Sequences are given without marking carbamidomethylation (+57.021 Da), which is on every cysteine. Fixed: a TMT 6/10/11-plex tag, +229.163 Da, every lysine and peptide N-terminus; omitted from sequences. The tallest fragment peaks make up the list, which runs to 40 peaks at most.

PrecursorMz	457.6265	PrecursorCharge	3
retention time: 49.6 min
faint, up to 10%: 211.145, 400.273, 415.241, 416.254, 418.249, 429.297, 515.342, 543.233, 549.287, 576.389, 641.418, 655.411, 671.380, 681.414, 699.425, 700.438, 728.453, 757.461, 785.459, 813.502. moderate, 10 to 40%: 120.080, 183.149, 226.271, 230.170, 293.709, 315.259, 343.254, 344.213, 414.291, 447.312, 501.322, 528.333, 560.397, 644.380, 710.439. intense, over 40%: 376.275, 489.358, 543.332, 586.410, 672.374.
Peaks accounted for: y1 376.28, y2 489.36, y3 586.41, y3++ 293.71, b1 343.25, b2 414.29, b3 543.33, b4 672.37, b5 785.46, a1 315.26, a3 515.34, a4 644.38, a5 757.46, internal-IP-CO 183.15, internal-IP 211.15, intact tag 230.17
First choice: LAEEIPLK (prob. 99%)
PTMs: only the fixed ones | Monoisotopic mass: 1369.8586 Da | Precursor mass error: -0.7 ppm | Explained intensity: 72% | Backbone bonds with an ion: 7 of 7 | Protein: Insulin-like growth factor 2 mRNA-binding protein 2 (IGF2BP2, Q9Y6M1) | Species: Homo sapiens | Order not shown by the fragments: none

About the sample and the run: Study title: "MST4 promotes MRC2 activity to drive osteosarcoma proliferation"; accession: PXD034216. The sample was obtained from Homo sapiens. The protein sample was treated with trypsin for digestion. Setup: Orbitrap Fusion, HCD.